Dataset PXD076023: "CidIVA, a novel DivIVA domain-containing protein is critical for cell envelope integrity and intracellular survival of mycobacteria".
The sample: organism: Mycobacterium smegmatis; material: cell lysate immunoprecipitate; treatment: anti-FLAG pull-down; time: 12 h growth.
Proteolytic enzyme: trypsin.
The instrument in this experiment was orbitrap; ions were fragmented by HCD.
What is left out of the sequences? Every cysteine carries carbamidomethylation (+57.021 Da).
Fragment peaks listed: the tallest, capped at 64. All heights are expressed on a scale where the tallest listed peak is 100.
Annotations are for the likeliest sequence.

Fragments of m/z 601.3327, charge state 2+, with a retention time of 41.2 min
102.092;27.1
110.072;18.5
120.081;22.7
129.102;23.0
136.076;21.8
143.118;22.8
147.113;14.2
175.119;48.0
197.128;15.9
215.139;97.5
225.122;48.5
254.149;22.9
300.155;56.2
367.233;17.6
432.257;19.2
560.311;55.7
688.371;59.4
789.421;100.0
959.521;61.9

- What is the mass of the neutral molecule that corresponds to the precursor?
  1200.651 Da, found by subtracting 1.00728 from the m/z and multiplying the difference by 2.

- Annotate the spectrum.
  789.42 y7, 215.14 a2, 959.52 y9, 688.37 y6, 300.16 b3, 560.31 y5, 225.12 b2-H2O, 175.12 y1, 432.26 y4

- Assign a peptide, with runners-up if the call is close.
  ELGLTQQAVSR (confidence 0.99)